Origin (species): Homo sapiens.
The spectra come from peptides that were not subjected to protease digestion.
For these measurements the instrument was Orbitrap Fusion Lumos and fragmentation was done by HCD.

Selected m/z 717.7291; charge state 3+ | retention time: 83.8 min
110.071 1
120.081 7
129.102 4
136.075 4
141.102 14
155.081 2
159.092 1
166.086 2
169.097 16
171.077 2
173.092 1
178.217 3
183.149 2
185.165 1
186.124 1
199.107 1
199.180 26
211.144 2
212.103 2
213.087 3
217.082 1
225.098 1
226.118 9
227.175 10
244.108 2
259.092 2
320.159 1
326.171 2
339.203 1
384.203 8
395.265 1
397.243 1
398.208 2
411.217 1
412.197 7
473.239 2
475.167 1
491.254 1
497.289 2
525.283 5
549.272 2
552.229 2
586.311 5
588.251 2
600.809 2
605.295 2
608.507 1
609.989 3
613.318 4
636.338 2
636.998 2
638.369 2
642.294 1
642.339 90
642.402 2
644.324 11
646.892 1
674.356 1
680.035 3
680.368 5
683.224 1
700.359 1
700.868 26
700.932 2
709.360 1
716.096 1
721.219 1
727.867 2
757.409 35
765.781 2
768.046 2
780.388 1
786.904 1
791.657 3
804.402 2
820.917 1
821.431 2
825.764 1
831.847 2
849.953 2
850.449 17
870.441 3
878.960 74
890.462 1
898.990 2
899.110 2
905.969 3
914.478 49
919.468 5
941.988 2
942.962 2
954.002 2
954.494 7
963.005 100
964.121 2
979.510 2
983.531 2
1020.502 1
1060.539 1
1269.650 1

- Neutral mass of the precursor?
  2150.165 Da; that is (m/z − 1.00728) times 3.

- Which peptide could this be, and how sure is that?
  LLPAGWILSHLETYRRPE - 0.99

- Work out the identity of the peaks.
  - y16²⁺, 963.005
- y16³⁺, 642.339
- y14²⁺, 878.960
- y15²⁺, 914.478
- y12²⁺, 757.409
- y11²⁺, 700.868
- a2, 199.180
- y13²⁺, 850.449
- int(PA), 169.097
- int(PA-CO), 141.102
- y10²⁺, 644.324
- b2, 227.175
- int(PAG), 226.118
- y16-NH3²⁺, 954.494
- int(PAGW), 412.197
- int(PAGWI), 525.283
- y17³⁺ 13C, 680.368
- imm Y, 136.075
- y15³⁺, 609.989
- y14-NH3²⁺, 870.441
- y17³⁺, 680.035
- y15-NH3²⁺, 905.969
- y6, 821.431
- y9²⁺, 600.809
- int(GW), 244.108
- b6, 638.369
- y6-NH3, 804.402
- int(LP-CO), 183.149
- y16-H2O²⁺, 954.002
- int(LP), 211.144
- int(LPAG), 339.203
- imm H, 110.071
- y6²⁺, 411.217
- imm W, 159.092
- b4, 395.265
- int(SH), 225.098